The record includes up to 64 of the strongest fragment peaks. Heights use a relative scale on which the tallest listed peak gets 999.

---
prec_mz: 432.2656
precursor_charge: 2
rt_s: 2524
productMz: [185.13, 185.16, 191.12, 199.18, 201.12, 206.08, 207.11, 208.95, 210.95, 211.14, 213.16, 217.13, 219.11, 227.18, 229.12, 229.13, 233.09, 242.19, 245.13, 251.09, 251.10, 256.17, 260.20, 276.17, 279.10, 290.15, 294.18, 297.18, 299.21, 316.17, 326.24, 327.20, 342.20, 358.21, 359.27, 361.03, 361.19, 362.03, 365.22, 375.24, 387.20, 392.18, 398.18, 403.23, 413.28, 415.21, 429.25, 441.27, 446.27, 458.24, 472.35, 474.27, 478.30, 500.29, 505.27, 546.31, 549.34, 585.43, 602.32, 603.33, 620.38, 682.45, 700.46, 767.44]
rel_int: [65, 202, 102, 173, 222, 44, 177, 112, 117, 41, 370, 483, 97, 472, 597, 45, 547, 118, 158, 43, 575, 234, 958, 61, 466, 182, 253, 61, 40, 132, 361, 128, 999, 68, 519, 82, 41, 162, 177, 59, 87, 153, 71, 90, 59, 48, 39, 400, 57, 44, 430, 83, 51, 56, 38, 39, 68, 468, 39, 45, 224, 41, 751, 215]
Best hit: YDILVLK
Probability: 99%
Molecular formula: C42H70N8O11
Theoretical neutral mass: 862.5164 Da
Precursor error: +0.3 ppm
Intensity explained: 47%
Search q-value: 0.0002
Source protein: DNA polymerase I (polA, Q8KBW5)
Position in protein: 444-450
Precursor neutral mass: 862.517 Da
Order not fixed by the main ion series: L6-K7
Ions assigned: 260.20 y2+ | 359.27 y3+ | 472.35 y4+ | 585.43 y5+ | 700.46 y6+ | 279.10 b2+ | 392.18 b3+ | 505.27 b4+ | 242.19 y2-H2O+ | 682.45 y6-H2O+ | 251.10 a2+ | 326.24 ILV internal | 342.20 DIL internal | 441.27 DILV internal

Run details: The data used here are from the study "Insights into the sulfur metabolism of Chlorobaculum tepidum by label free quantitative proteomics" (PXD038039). The specimen is from Chlorobaculum tepidum TLS. Experimental condition: material: extracellular sulfur globules; time: 40 hours post incubation. Digestion: trypsin. Fragmentation was done with HCD.